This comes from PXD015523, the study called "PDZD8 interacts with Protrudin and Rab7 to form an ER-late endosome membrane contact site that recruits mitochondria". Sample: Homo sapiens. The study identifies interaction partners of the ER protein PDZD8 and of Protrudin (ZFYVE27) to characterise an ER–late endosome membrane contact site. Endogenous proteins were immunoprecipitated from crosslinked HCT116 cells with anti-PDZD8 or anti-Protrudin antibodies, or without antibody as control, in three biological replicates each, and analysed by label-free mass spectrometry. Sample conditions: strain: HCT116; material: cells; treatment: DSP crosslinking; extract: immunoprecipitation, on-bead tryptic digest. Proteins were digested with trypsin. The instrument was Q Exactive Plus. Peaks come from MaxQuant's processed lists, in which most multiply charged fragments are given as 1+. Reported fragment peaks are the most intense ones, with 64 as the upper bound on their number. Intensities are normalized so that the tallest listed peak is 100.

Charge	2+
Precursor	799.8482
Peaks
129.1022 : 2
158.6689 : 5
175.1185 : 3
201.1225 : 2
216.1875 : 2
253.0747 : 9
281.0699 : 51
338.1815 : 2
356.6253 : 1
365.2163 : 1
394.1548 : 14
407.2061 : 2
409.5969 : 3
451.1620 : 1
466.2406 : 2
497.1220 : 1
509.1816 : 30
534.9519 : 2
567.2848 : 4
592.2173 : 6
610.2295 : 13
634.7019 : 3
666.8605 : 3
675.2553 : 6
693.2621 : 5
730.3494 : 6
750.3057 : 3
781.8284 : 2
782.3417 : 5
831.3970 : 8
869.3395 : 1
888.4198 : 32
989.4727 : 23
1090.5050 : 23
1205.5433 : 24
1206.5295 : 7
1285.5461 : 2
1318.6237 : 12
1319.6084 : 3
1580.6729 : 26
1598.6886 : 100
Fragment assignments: {"1598.6886": "precursor", "281.0699": "b2", "888.4198": "y7", "509.1816": "b4", "1205.5433": "y10", "989.4727": "y8", "1090.5050": "y9", "394.1548": "b3", "610.2295": "b5", "1318.6237": "y11", "253.0747": "a2", "831.3970": "y6", "592.2173": "b5-18", "730.3494": "y5", "693.2621": "b6-18", "567.2848": "y4", "175.1185": "y1", "466.2406": "y3", "338.1815": "y2", "869.3395": "b8"}
Best hit: C(pyrocam)HLDTTGTYTQYR
Confidence: 0.75
Precursor neutral mass: 1597.682 Da